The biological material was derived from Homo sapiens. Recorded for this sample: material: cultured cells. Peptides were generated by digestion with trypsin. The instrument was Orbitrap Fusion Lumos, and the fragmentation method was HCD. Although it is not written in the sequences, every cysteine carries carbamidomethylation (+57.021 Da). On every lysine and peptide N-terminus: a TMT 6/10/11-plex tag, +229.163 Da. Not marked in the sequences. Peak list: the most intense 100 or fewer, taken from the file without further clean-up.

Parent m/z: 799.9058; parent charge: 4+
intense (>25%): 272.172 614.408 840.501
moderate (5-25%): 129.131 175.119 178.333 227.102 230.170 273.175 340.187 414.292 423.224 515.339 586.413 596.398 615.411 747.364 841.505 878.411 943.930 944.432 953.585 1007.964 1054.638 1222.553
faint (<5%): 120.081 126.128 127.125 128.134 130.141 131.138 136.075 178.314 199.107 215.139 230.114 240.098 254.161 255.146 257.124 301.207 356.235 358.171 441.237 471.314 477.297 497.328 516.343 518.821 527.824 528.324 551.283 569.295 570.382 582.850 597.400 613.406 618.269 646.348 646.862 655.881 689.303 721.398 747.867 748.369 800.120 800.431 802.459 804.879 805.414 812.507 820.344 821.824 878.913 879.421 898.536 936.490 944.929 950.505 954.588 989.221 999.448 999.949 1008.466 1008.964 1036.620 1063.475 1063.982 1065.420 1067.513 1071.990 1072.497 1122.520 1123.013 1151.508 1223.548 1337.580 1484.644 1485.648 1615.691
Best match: ALTVPELTQQMFDAKNMMAACDPR (99%)
Elemental formula: C131[13C]8H228N34[15N]2O41S4
Mass error: -0.4 ppm
Explained intensity: 84%
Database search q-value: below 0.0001
Neutral mass: 3195.594 Da
Residues the ladder does not order: P5-E6, A14-K15, N16-M17, A20-D22
Marked peaks:
120.08	F immonium
126.13	reporter
127.13	reporter
128.13	reporter
129.13	reporter
130.14	reporter
131.14	reporter
175.12	y(1)
199.11	PE-CO internal
215.14	LT internal
227.10	PE internal
230.11	TQ internal
230.17	whole tag
254.16	y(2)-H2O
255.15	y(2)-NH3
257.12	QQ internal
272.17	y(2)
273.18	y(2) isotope
301.21	b(1)
340.19	PEL internal
358.17	TQQ internal
414.29	b(2)
441.24	PELT internal
497.33	b(3)-H2O
515.34	b(3)
516.34	b(3) isotope
569.30	PELTQ internal
586.41	a(4)
596.40	b(4)-H2O
597.40	b(4)-H2O isotope
614.41	b(4)
615.41	b(4) isotope
618.27	y(5)
689.30	y(6)
747.36	y(11)++
747.87	y(11)++ isotope
748.37	y(11)++ 2nd isotope
804.88	y(12)++
812.51	a(6)
820.34	y(7)
840.50	b(6)
841.51	b(6) isotope
878.41	y(13)++
878.91	y(13)++ isotope
879.42	y(13)++ 2nd isotope
943.93	y(14)++
944.43	y(14)++ isotope
944.93	y(14)++ 2nd isotope
953.59	b(7)
954.59	b(7) isotope
999.45	y(15)-NH3++
999.95	y(15)-NH3++ isotope
1007.96	y(15)++
1008.47	y(15)++ isotope
1008.96	y(15)++ 2nd isotope
1036.62	b(8)-H2O
1054.64	b(8)
1063.48	y(16)-NH3++
1063.98	y(16)-NH3++ isotope
1065.42	y(9)
1071.99	y(16)++
1072.50	y(16)++ isotope
1122.52	y(17)++
1123.01	y(17)++ isotope